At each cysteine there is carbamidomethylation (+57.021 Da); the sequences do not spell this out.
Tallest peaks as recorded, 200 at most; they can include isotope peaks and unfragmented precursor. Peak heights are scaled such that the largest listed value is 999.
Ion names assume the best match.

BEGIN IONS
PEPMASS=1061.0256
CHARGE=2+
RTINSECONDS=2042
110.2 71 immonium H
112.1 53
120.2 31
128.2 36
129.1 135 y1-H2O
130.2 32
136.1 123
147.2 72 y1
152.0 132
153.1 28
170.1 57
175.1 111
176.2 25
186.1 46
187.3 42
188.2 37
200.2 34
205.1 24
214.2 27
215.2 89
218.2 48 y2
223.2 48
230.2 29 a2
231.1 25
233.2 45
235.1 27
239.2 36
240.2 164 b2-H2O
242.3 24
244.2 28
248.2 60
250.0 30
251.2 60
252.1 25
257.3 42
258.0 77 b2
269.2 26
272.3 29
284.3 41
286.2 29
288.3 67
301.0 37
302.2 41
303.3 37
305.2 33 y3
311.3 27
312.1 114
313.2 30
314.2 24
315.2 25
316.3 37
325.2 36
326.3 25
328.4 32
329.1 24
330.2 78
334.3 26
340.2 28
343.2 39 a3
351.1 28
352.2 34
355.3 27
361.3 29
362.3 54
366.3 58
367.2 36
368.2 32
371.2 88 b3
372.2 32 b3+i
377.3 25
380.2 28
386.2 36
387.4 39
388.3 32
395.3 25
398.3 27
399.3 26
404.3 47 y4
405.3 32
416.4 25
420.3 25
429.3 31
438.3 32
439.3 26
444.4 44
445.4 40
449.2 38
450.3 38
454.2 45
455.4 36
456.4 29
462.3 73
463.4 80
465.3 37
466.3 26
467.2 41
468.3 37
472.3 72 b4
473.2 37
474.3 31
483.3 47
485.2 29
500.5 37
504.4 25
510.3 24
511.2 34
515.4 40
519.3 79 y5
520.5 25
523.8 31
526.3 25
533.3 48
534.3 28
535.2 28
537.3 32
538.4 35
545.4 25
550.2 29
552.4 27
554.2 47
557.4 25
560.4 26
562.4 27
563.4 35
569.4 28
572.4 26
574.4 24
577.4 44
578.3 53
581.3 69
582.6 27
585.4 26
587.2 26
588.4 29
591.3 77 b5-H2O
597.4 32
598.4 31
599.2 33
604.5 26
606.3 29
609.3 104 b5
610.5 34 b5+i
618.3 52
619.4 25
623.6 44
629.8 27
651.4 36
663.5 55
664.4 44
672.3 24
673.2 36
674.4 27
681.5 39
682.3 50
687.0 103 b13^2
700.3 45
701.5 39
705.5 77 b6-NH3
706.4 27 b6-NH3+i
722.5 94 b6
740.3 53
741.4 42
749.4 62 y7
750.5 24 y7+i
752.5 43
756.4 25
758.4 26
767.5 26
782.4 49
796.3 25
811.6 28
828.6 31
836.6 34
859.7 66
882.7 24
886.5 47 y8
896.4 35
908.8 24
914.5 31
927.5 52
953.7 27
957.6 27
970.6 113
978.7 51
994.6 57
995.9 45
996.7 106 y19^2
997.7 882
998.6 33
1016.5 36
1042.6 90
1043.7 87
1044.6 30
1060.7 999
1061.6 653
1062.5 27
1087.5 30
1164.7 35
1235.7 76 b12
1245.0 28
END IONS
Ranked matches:
1) (ac)-SQLTHINAAGEAHMVDVSAK [0.99]
Calculated monoisotopic mass: 2120.0321 Da
Bond coverage: 13 of 19
Protein's organism: Escherichia coli
Precursor neutral mass: 2120.037 Da

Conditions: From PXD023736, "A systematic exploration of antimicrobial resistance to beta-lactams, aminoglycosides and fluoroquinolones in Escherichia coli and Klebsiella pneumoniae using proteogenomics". The sample was sourced from Escherichia coli. Sample details: material: cell pellet; medium: Mueller-Hinton II broth; time: overnight culture. The digest was prepared with trypsin. Instrument = Orbitrap Fusion Lumos; fragmentation = HCD. Fragments were measured at unit resolution, so match them within 0.5 m/z.